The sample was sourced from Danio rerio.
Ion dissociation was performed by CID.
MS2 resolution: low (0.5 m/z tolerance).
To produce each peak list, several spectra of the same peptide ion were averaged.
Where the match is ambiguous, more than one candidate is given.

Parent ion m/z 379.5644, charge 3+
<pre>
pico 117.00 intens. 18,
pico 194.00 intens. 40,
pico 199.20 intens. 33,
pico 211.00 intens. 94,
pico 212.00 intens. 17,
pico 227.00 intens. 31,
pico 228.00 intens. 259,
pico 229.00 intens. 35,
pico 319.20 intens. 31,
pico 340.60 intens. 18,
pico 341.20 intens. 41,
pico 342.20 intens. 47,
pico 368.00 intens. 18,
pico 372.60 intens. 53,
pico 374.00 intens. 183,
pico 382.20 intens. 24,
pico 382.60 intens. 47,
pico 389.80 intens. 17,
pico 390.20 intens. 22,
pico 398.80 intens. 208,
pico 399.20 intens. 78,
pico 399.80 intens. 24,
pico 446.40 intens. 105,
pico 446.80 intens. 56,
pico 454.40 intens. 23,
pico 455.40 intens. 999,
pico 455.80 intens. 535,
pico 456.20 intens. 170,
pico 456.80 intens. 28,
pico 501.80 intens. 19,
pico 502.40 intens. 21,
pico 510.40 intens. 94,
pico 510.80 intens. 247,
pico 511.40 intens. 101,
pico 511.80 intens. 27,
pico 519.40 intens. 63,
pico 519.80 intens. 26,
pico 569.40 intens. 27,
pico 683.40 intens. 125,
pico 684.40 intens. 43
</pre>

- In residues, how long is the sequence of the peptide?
  Peptide length = 10 residues.

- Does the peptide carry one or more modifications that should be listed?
  No reportable modification.

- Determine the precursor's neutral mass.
  1135.671 Da, calculated as (m/z − 1.00728) × 3.

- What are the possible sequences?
  VQILNIHTAK 0.99

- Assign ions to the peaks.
  m/z 319.20: y3
m/z 456.20: y4
m/z 569.40: y5
m/z 683.40: y6
m/z 342.20: y6++
m/z 398.80: y7++
m/z 455.40: y8++
m/z 519.40: y9++
m/z 454.40: b4
m/z 446.40: y8-H2O++
m/z 510.40: y9-H2O++
m/z 211.00: b2-NH3
m/z 684.40: y6 13C

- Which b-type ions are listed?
  b4.